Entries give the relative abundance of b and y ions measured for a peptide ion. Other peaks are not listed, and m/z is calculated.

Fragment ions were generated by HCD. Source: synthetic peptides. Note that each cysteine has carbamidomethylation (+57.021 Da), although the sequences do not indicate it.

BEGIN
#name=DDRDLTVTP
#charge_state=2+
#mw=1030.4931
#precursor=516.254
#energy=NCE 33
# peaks
- (116.071 100%) y1
- (217.118 34%) y2
- (316.187 1%) y3
- (387.162 6%) b3
- (458.722 3%) b8^2+
- (502.189 10%) b4
- (615.273 7%) b5
- (716.321 35%) b6
- (815.389 30%) b7
- (916.437 14%) b8
END

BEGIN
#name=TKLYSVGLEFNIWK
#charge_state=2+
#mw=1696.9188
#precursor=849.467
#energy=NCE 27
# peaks
- (147.113 15%) y1
- (230.150 75%) b2
- (333.192 40%) y2
- (343.234 53%) b3
- (446.276 6%) y3
- (506.297 29%) b4
- (560.319 9%) y4
- (593.329 12%) b5
- (626.832 2%) b11^2+
- (683.374 4%) b12^2+
- (692.398 27%) b6
- (707.388 15%) y5
- (749.419 7%) b7
- (798.943 14%) y13^2+
- (836.430 20%) y6
- (862.503 9%) b8
- (949.514 12%) y7
- (991.546 8%) b9
- (1006.536 100%) y8
- (1105.604 32%) y9
- (1138.614 3%) b10
- (1192.636 76%) y10
- (1252.657 7%) b11
- (1355.699 85%) y11
- (1365.741 25%) b12
- (1468.783 79%) y12
- (1551.821 8%) b13
END

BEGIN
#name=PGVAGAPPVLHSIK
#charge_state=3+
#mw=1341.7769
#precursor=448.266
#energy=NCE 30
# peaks
- (147.113 18%) y1
- (155.081 30%) b2
- (254.150 24%) b3
- (260.197 5%) y2
- (299.190 3%) y5^2+
- (325.187 12%) b4
- (347.229 11%) y3
- (382.208 16%) b5
- (397.250 18%) y7^2+
- (445.777 100%) y8^2+
- (453.246 89%) b6
- (481.295 2%) y9^2+
- (484.288 22%) y4
- (545.324 5%) y11^2+
- (550.298 11%) b7
- (597.372 26%) y5
- (696.440 17%) y6
- (746.420 4%) b9
- (793.493 86%) y7
- (890.546 26%) y8
- (1018.604 3%) y10
END

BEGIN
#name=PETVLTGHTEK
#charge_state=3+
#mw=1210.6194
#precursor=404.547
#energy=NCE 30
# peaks
- (147.113 32%) y1
- (227.103 59%) b2
- (257.635 20%) y4^2+
- (276.155 7%) y2
- (286.145 15%) y5^2+
- (328.150 47%) b3
- (336.669 19%) y6^2+
- (377.203 45%) y3
- (393.211 20%) y7^2+
- (418.219 7%) b8^2+
- (427.219 53%) b4
- (442.745 8%) y8^2+
- (468.743 6%) b9^2+
- (493.269 8%) y9^2+
- (514.262 21%) y4
- (533.264 9%) b10^2+
- (540.303 17%) b5
- (557.791 4%) y10^2+
- (571.283 69%) y5
- (672.331 100%) y6
- (785.415 80%) y7
- (884.484 18%) y8
END

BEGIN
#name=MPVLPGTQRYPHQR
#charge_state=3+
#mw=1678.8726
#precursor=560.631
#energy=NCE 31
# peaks
- (175.119 4%) y1
- (229.101 3%) b2
- (303.178 1%) y2
- (328.169 14%) b3
- (440.236 1%) y3
- (441.253 3%) b4
- (492.760 1%) y7^2+
- (537.289 2%) y4
- (543.284 1%) y8^2+
- (571.794 4%) y9^2+
- (572.303 2%) b10^2+
- (620.321 100%) y10^2+
- (620.829 71%) b11^2+
- (676.863 43%) y11^2+
- (700.353 1%) y5
- (726.397 41%) y12^2+
- (774.923 60%) y13^2+
END

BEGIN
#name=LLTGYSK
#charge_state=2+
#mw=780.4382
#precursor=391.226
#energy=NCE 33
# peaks
- (147.113 73%) y1
- (227.175 18%) b2
- (234.145 55%) y2
- (397.208 24%) y3
- (454.230 16%) y4
- (555.277 100%) y5
- (668.361 29%) y6
END

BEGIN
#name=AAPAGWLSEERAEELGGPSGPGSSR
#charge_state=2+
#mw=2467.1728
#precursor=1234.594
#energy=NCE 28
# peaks
- (175.119 16%) y1
- (262.151 17%) y2
- (503.257 28%) y5
- (554.272 14%) b6
- (560.279 22%) y6
- (667.356 15%) b7
- (728.861 39%) y15^2+
- (744.363 30%) y8
- (793.382 66%) y16^2+
- (801.385 21%) y9
- (858.406 47%) y10
- (883.431 15%) b9
- (971.490 100%) y11
- (1100.533 52%) y12
- (1163.557 39%) y23^2+
- (1168.575 16%) b11
- (1229.576 15%) y13
- (1300.613 28%) y14
- (1368.654 38%) b13
- (1456.714 24%) y15
- (1497.697 38%) b14
END

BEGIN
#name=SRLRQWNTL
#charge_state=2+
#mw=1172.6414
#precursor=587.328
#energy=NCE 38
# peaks
- (132.102 45%) y1
- (233.150 100%) y2
- (244.140 50%) b2
- (257.166 43%) b4^2+
- (321.196 42%) b5^2+
- (347.193 7%) y3
- (357.224 19%) b3
- (414.235 22%) b6^2+
- (471.257 59%) b7^2+
- (513.326 29%) b4
- (521.781 45%) b8^2+
- (543.812 14%) y8^2+
- (641.384 14%) b5
- (817.432 46%) y6
- (827.464 38%) b6
- (930.516 87%) y7
END

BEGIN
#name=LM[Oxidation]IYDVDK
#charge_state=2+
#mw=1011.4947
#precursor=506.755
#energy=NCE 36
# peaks
- (147.113 52%) y1
- (261.127 85%) b2
- (262.140 100%) y2
- (320.153 1%) y5^2+
- (361.208 66%) y3
- (374.211 8%) b3
- (376.695 1%) y6^2+
- (450.213 1%) y7^2+
- (476.235 60%) y4
- (639.298 72%) y5
- (652.301 2%) b5
- (752.383 66%) y6
- (899.418 13%) y7
END